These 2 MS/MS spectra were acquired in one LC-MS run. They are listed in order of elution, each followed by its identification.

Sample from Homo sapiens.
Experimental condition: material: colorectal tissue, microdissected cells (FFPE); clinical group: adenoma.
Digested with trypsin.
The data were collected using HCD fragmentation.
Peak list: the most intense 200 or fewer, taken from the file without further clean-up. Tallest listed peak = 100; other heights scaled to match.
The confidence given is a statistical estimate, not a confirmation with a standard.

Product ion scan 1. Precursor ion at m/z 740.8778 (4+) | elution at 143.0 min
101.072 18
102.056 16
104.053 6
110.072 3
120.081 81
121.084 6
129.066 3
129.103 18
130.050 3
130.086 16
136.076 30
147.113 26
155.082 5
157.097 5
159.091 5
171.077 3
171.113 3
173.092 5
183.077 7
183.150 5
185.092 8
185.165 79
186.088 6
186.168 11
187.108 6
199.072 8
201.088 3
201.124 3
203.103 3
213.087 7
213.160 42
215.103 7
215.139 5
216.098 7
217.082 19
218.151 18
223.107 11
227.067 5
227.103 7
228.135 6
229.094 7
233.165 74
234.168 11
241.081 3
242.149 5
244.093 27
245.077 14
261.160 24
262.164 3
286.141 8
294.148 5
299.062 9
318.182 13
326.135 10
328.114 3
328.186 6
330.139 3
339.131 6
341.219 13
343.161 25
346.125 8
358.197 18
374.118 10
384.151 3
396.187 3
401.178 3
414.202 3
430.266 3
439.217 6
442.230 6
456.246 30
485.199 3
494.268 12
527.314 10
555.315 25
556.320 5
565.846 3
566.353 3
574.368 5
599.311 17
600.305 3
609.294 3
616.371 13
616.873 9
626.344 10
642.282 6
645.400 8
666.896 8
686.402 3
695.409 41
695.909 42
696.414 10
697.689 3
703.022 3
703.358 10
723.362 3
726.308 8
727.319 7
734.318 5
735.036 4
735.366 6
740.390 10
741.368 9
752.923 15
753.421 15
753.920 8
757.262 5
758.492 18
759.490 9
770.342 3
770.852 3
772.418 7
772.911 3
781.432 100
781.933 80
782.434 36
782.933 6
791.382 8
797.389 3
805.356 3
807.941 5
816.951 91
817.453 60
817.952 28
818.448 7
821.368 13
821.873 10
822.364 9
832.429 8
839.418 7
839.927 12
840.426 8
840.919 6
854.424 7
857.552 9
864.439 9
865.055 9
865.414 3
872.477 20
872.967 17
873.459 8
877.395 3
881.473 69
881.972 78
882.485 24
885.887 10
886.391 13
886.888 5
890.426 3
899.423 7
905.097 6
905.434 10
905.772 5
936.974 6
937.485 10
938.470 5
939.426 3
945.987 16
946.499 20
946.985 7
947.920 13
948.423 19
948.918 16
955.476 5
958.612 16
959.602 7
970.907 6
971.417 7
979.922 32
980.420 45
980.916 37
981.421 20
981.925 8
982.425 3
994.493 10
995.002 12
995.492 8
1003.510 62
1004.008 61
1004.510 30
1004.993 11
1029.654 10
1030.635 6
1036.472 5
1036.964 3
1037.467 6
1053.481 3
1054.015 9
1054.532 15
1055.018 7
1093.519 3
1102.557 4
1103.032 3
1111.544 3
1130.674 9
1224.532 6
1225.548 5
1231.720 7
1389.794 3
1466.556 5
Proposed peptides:
1) LVQDVANNTN(deam)EEAGDGTTTATVLARSIAK 0.95
Formula: C122H206N36O49 | Precursor error: +2.9 ppm | Matched intensity: 62% | Cleavages seen: 24 of 28 | Protein's organism: Homo sapiens | Precursor neutral mass: 2959.482 Da
Fragment matches: y16²⁺ = 781.43 | y17²⁺ = 816.95 | y16²⁺ 13C = 781.93 | a2 = 185.17 | y18²⁺ 13C = 881.97 | y18²⁺ = 881.47 | y20²⁺ = 1003.51 | y20²⁺ 13C = 1004.01 | y17²⁺ 13C = 817.45 | y14²⁺ 13C = 695.91 | b2 = 213.16 | y14²⁺ = 695.41 | y16²⁺ 13C2 = 782.43 | y20²⁺ 13C2 = 1004.51 | b4 = 456.25 | y17²⁺ 13C2 = 817.95 | internal QD = 244.09 | y1 = 147.11 | b5 = 555.32 | internal VQD = 343.16 | y18-H2O²⁺ = 872.48 | internal TN(deam) = 217.08 | y7 = 758.49 | imm Q = 101.07 | y2 = 218.15 | y1-H2O = 129.10 | y18-NH3²⁺ = 872.97 | y19²⁺ = 945.99 | imm E = 102.06 | y9 = 958.61 | y1-NH3 = 130.09 | y15²⁺ 13C = 753.42 | y15²⁺ = 752.92 | internal N(deam)E = 245.08 | y12²⁺ = 616.37 | b3 = 341.22 | y20-H2O²⁺ 13C = 995.00 | a2 13C = 186.17 | y10 = 1029.65 | y14²⁺ 13C2 = 696.41 | b6 = 626.34 | b9-H2O = 937.49 | internal N(deam)EE = 374.12 | y20-H2O²⁺ = 994.49 | y11 = 1130.67 | y8 = 857.55 | y7 13C = 759.49 | y21²⁺ = 1054.02 | y12²⁺ 13C = 616.87 | y6 = 645.40 | internal TT-H2O = 185.09 | y13²⁺ = 666.90 | internal TN(deam)-H2O = 199.07 | y15²⁺ 13C2 = 753.92 | internal TN(deam)E = 346.13 | internal DVA = 286.14 | internal NN = 229.09 | internal EA-H2O = 183.08 | y16-H2O²⁺ = 772.42 | internal DV = 215.10 | b8 = 854.42 | y17²⁺ 13C3 = 818.45 | internal NT = 216.10 | y12 = 1231.72 | y19-H2O²⁺ = 936.97 | b4-NH3 = 439.22 | internal VQ = 228.14 | y16²⁺ 13C3 = 782.93 | internal VQDV = 442.23 | internal DV-CO = 187.11 | internal AN = 186.09 | y17-H2O²⁺ = 807.94 | internal TA-H2O = 155.08 | internal N(deam)E-H2O = 227.07 | internal TA = 173.09 | b5 13C = 556.32 | b9-NH3 = 938.47 | b9 = 955.48 | y5 = 574.37 | y22-NH3²⁺ = 1102.56 | internal TT = 203.10 | internal ANNT = 401.18 | internal NNT = 330.14 | internal VA = 171.11 | y21³⁺ = 703.02 | internal AG = 129.07 | y14-H2O²⁺ = 686.40 | b10-NH3 = 1053.48 | internal TN(deam)E-H2O = 328.11 | y11²⁺ = 565.85 | internal EA = 201.09 | y2-NH3 = 201.12 | b7-NH3 = 723.36 | y11²⁺ 13C = 566.35 | y14 = 1389.79 | internal QDVA = 414.20

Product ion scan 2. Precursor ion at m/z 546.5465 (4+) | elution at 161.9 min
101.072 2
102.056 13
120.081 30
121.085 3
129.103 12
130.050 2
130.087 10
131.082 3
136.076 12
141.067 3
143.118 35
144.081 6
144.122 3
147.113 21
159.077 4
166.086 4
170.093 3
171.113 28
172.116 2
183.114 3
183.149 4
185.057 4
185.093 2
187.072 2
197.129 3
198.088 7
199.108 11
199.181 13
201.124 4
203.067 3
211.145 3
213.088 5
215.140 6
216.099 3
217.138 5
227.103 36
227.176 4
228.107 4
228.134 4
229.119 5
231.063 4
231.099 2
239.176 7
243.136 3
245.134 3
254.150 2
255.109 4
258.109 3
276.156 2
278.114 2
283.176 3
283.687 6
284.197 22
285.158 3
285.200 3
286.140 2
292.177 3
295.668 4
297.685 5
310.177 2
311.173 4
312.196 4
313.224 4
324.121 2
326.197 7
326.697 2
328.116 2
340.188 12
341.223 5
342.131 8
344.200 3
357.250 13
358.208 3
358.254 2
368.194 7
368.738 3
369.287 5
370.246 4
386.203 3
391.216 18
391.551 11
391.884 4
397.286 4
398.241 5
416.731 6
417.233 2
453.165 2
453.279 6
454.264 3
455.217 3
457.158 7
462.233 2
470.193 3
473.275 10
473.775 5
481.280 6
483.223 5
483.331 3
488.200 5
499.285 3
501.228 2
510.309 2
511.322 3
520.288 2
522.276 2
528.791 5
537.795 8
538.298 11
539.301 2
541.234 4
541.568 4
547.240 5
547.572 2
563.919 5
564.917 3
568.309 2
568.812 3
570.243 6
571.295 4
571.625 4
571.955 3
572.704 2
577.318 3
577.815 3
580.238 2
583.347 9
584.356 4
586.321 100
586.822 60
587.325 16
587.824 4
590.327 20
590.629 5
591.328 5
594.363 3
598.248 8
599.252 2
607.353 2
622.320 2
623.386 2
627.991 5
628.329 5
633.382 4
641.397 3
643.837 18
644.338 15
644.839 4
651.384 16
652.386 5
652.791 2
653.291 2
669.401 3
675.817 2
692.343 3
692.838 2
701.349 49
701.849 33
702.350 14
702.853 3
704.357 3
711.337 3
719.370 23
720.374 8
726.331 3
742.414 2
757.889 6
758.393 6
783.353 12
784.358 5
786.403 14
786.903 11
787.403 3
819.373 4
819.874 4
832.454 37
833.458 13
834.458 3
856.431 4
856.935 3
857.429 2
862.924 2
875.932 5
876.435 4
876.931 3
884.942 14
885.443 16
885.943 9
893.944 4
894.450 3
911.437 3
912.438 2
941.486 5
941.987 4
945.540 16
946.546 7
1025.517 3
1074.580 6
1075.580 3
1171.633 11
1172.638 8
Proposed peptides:
1) IGIIGGTGLDDPEILEGRTEK 0.99
Formula: C94H159N25O34 | Precursor error: +4.0 ppm | Matched intensity: 71% | Cleavages seen: 16 of 20 | Protein's organism: Homo sapiens | Precursor neutral mass: 2182.157 Da
Fragment matches: y10²⁺ = 586.32 | y10²⁺ 13C = 586.82 | y12²⁺ = 701.35 | y7 = 832.45 | internal PE = 227.10 | a2 = 143.12 | y12²⁺ 13C = 701.85 | b2 = 171.11 | y6 = 719.37 | b3 = 284.20 | y1 = 147.11 | y5 = 590.33 | y10³⁺ = 391.22 | y11²⁺ = 643.84 | y10²⁺ 13C2 = 587.33 | y8 = 945.54 | y17-H2O²⁺ 13C = 885.44 | b8-H2O = 651.38 | y11²⁺ 13C = 644.34 | y14²⁺ = 786.40 | y12²⁺ 13C2 = 702.35 | y17-H2O²⁺ = 884.94 | imm E = 102.06 | y7 13C = 833.46 | internal II-CO = 199.18 | y1-H2O = 129.10 | internal PEI = 340.19 | y10 = 1171.63 | y10³⁺ 13C = 391.55 | y14²⁺ 13C = 786.90 | internal PE-CO = 199.11 | y1-NH3 = 130.09 | y8²⁺ = 473.28 | y17-H2O²⁺ 13C2 = 885.94 | internal DPE = 342.13 | y10 13C = 1172.64 | y6 13C = 720.37 | y9²⁺ = 537.80 | internal GGT-H2O = 198.09 | y8 13C = 946.55 | internal DDPE = 457.16 | internal EI-CO = 215.14 | y13²⁺ 13C = 758.39 | y13²⁺ = 757.89 | y7²⁺ = 416.73 | y9 = 1074.58 | b8-H2O 13C = 652.39 | y9-H2O²⁺ = 528.79 | y18-H2O²⁺ = 941.49 | y8²⁺ 13C = 473.78 | a4 = 369.29 | internal DP = 213.09 | y5 13C = 591.33 | internal LD = 229.12 | y10³⁺ 13C2 = 391.88 | internal LD-CO = 201.12 | y18-H2O²⁺ 13C = 941.99 | y5²⁺ = 295.67 | internal IGG = 228.13 | internal GT = 159.08 | b4 = 397.29 | y11²⁺ 13C2 = 644.84 | internal DD = 231.06 | y17²⁺ = 893.94 | y16-H2O²⁺ = 856.43 | internal II = 227.18 | internal PE 13C = 228.11 | y10²⁺ 13C3 = 587.82 | internal GT-H2O = 141.07 | b8 = 669.40 | y17²⁺ 13C = 894.45 | internal EI = 243.14 | y10-H2O²⁺ 13C = 577.82 | y14²⁺ 13C2 = 787.40 | a6 = 483.33 | y10-H2O²⁺ = 577.32 | y12-H2O²⁺ = 692.34 | internal DD-CO = 203.07 | y12²⁺ 13C3 = 702.85 | y16-H2O²⁺ 13C = 856.94 | y7 13C2 = 834.46 | internal DPEI = 455.22 | b7-H2O = 594.36 | a2 13C = 144.12 | a8 = 641.40 | internal GT-CO = 131.08 | internal GGT = 216.10 | y9 13C = 1075.58 | b6 = 511.32 | b3 13C = 285.20 | y2 = 276.16 | internal DDP = 328.12 | y12-H2O²⁺ 13C = 692.84 | internal DP-CO = 185.09 | internal TE = 231.10 | b2 13C = 172.12 | internal GLD = 286.14 | y7²⁺ 13C = 417.23 | internal EG = 187.07 | internal DPE-H2O = 324.12